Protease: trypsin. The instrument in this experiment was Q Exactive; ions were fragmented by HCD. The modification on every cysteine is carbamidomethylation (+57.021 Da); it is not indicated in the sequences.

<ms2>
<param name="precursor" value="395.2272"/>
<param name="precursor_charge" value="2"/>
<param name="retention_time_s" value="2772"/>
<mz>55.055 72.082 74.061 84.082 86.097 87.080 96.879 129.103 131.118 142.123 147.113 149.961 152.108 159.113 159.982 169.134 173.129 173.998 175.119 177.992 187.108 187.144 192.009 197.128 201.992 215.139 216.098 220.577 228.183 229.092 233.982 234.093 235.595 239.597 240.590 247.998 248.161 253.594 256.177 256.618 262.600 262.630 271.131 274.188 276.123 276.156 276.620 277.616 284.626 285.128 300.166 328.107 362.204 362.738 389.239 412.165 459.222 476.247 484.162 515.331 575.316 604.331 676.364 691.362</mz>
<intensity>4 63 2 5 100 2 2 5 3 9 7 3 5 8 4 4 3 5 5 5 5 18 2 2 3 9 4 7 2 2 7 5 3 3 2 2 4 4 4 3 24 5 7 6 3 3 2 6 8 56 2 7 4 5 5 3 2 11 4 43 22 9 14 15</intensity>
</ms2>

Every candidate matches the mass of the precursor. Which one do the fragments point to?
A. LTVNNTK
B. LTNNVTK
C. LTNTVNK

Answer A: LTVNNTK. Ion matches (b and y): 7 for A, 5 for B and 4 for C.

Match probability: 99%
Fragment assignments: 72.082 is imm. V | 74.061 is imm. T | 84.082 is imm. K-NH3 | 86.097 is imm. L/I | 129.103 is y1-H2O | 147.113 is y1 | 187.144 is a2 | 197.128 is b2-H2O | 215.139 is b2 | 216.098 is internal NT | 229.092 is internal NN | 248.161 is y2 | 362.204 is y3 | 459.222 is y4-NH3 | 476.247 is y4 | 575.316 is y5 | 676.364 is y6